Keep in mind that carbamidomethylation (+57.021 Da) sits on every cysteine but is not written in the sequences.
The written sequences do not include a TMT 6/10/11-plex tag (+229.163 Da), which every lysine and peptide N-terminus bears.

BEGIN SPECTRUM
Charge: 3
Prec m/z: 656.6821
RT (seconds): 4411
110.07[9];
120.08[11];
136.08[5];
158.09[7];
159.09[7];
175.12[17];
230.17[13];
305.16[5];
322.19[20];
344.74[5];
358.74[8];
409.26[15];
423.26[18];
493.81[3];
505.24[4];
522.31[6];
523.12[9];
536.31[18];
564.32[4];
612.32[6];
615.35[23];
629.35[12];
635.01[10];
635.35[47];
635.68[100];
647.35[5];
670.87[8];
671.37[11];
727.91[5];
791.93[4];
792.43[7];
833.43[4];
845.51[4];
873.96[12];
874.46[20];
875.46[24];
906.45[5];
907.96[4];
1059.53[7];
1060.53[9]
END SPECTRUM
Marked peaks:
175.12,y1+ +R
322.19,y2+ +F
564.32,y4+ +LE
358.74,b2++ +KE
845.51,b3+ +E
423.26,b3++
536.31,b5++ +PE
629.35,b6++ +W
158.09,y1-NH3+
305.16,y2-NH3+
647.35,y5-CH4SO+
833.43,y6-CH4SO+
1059.53,y8-CH4SO+
635.35,precursor-CH4SO+++
120.08,imm. F
159.09,imm. W
230.17,tag ion
635.68,precursor-CH4SO+++ iso1
1060.53,y8-CH4SO+ iso1
Ranked matches:
- KEEPEWM[+15.9949]LEFR, 99%
Modifications: oxidation on M7
Theoretical neutral mass: 1967.0228 Da
Explained intensity: 62%
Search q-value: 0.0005
Protein: Iron-regulated ABC transporter membrane component SufB (Synpcc7942_1735, Q31MF4)
Order taken from the database: K1-E2, P4-E5, L8-E9

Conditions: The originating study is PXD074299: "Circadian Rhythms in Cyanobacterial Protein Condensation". Derived from Synechococcus elongatus PCC 7942 = FACHB-805. Sample conditions: strain: PCC 7942; time: dawn; extract: insoluble pellet fraction. Digestion: trypsin. Spectra from Orbitrap Fusion Lumos, fragmentation method HCD.